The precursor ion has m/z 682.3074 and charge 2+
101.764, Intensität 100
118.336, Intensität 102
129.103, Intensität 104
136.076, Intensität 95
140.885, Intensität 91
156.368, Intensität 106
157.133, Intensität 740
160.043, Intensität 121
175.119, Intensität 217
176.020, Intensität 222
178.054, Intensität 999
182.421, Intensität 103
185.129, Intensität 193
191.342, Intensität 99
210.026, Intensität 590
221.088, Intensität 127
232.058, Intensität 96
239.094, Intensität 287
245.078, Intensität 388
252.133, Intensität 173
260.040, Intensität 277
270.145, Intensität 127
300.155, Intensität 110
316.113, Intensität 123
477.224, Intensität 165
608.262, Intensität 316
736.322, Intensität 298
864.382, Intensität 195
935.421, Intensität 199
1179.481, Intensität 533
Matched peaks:
y1+: 175.119
y4+: 477.224
y5+: 608.262
y6+: 736.322
y7+: 864.382
y8+: 935.421
y10+: 1179.481
b2+: 185.129
b3+: 300.155
a2+: 157.133
int DE: 245.078
int DEA: 316.113
Plausible peptides:
- AIDEAQQMAGC(pam)R (likely)
Measured neutral mass: 1362.600 Da

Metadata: Cleaved with trypsin. Acquisition was done on Orbitrap Fusion. Multiply charged fragments may be listed at their singly charged m/z, since the data were charge-deconvoluted.